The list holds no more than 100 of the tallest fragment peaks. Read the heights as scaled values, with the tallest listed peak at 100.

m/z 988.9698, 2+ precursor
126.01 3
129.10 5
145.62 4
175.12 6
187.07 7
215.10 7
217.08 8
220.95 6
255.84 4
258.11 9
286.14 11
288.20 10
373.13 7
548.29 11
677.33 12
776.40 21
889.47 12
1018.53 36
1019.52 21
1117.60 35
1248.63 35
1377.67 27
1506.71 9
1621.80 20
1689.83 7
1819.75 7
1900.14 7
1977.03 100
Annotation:
y1	175.12
y2	288.20
y4	548.29
y5	677.33
y6	776.40
y7	889.47
y8	1018.53
y9	1117.60
y10	1248.63
y11	1377.67
b2	215.10
b3	286.14
internal-DA	187.07
internal-QE	258.11
internal-DQE	373.13
Suggested sequence: VDAADQEMVELVEMEIR - 99%
PTMs: none | Chemical formula: C82H137N21O31S2 | Theoretical neutral mass: 1975.9231 Da | Precursor mass error: +1.0 ppm | Matched intensity: 55% | Bonds covered: 12 of 16 | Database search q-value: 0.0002 | Organism: Trichoplusia ni | Neutral mass: 1975.925 Da | Residues the ladder does not order: V1-D2, A4-Q6, M14-E15

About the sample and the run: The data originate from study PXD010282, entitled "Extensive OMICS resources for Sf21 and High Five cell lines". Organisms in this study: Spodoptera frugiperda and Trichoplusia ni. Recorded for this sample: strain: High Five; material: cells; extract: tryptic peptides, high pH reversed-phase prefractionated; method: MaxQuant Andromeda peak list, HCD FTMS. Cleaved with trypsin. Multiply charged fragments may be listed at their singly charged m/z, since the data were charge-deconvoluted.